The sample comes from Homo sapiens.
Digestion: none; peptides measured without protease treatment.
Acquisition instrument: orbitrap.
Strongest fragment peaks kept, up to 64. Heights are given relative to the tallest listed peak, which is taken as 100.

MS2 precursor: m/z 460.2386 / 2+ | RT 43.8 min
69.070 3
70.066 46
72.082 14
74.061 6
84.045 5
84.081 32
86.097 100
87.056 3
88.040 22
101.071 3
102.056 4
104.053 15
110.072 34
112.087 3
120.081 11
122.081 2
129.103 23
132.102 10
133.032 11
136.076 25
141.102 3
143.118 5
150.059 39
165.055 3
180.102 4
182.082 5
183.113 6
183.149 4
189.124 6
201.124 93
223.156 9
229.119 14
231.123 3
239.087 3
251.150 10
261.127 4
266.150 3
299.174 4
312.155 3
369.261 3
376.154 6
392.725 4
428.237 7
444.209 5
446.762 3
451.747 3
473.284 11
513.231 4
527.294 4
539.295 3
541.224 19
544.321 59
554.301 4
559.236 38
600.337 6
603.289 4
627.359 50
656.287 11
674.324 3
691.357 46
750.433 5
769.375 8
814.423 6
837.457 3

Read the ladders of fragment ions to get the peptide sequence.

The precursor, m/z 460.2386 with charge state 2+, has neutral mass 918.463 Da.

Take water plus a proton (19.018) as the start and read the y series from the C-terminus:
y1 132.102: +113.084 = L/I
y2 189.124: +57.022 = G
y4 473.284: +284.160 = a gap that fits Q + R (order open)
y5 544.321: +71.037 = A
y6 691.357: +147.036 = M(+15.99)
Subtracting the last y ion from MH+: 228.11 = a gap that fits D + L/I, or E + V, or M + P (order open)

b series, reading in from the N-terminus, initial value a proton (1.007):
b2 229.119: +228.112 = a gap that fits D + L/I, or E + V, or M + P (order open)
b3 376.154: +147.035 = M(+15.99)
b5 603.289: +227.135 = a gap that fits A + R, or L/I + N, or Q + V (order open)
The gap from the last b ion to the whole peptide (MH+, less water) is 298.17, which corresponds to a gap of unknown composition

Across the two ladders, b 603.289 to the complement of y 473.284: 156.10 = R
Across the two ladders, b 603.289 to the complement of y 189.124: 128.06 = Q

That gives {228.112}M(+15.99)ARQGL; these steps do not settle the rest. Read L as L or I.

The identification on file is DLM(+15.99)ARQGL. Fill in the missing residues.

- DL: calculated 228.111, observed 228.112
The peptide's calculated mass is 918.459 Da.

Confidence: 99%
Annotation: 132.102 is y1; 189.124 is y2; 473.284 is y4; 544.321 is y5; 691.357 is y6; 229.119 is b2; 376.154 is b3; 603.289 is b5; 299.174 is y3-H2O; 527.294 is y5-NH3; 627.359 is y6-CH4SO; 674.324 is y6-NH3; 312.155 is b3-CH4SO; 539.295 is b5-CH4SO; 88.040 is a1; 201.124 is a2; 428.237 is precursor-CH4SO^2+; 261.127 is internal-LM(+15.99); 84.045 is imm Q-NH3; 86.097 is imm L/I; 101.071 is imm Q; 104.053 is imm M; 112.087 is imm R-NH3